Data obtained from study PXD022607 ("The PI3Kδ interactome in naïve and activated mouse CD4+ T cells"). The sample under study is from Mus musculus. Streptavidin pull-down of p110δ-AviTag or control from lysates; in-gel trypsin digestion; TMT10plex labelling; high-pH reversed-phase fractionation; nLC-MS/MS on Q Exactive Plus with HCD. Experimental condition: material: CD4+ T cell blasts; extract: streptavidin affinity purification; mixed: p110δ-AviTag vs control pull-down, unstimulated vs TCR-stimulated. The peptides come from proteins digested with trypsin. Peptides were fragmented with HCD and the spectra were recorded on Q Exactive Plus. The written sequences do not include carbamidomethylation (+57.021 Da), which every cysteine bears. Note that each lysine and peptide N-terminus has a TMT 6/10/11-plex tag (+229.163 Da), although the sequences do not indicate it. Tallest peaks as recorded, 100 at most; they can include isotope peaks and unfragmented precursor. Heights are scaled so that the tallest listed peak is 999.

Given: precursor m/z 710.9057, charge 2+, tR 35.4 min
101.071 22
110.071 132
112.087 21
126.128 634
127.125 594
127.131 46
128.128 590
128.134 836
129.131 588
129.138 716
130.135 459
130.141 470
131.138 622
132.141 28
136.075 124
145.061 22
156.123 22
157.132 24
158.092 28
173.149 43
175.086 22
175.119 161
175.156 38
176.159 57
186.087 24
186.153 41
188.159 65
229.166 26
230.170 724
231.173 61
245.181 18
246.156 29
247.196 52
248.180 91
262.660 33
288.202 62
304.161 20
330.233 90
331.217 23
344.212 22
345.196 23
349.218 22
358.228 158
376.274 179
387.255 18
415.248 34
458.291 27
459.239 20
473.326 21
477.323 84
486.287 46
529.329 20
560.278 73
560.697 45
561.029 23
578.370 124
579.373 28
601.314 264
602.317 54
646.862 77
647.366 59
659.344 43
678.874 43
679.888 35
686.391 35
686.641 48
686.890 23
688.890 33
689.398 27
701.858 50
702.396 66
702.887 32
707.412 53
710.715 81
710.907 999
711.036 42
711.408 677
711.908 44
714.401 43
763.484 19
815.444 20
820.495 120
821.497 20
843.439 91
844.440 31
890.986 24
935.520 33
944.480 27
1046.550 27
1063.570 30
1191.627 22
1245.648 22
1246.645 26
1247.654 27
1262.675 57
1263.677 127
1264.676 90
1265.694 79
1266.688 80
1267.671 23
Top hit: QQDLETTK - almost certain, 99%
PTMs: only the fixed ones; Mass error: -0.5 ppm; Share of listed intensity explained: 78%; Protein: GEM-interacting protein (Gmip, Q6PGG2); Residues: 286-293; Taxon: Mus musculus; Precursor neutral mass: 1419.797 Da; Order not fixed by the main ion series: none
Matched peaks:
376.27: y1
477.32: y2
578.37: y3
707.41: y4
820.50: y5
935.52: y6
358.23: b1
486.29: b2
601.31: b3
714.40: b4
843.44: b5
944.48: b6
689.40: y4-H2O
1046.55: y7-NH3
330.23: a1
458.29: a2
815.44: a5
702.40: precursor-NH3 2+
710.91: precursor 2+
101.07: immonium Q
230.17: tag ion
126.13: reporter ion
127.13: reporter ion
127.13: reporter ion
128.13: reporter ion
128.13: reporter ion
129.13: reporter ion
129.14: reporter ion
130.14: reporter ion
130.14: reporter ion
131.14: reporter ion
132.14: reporter ion 13C
231.17: tag ion 13C
579.37: y3 13C
602.32: b3 13C
711.41: precursor 2+ 13C
711.91: precursor 2+ 13C2
821.50: y5 13C
844.44: b5 13C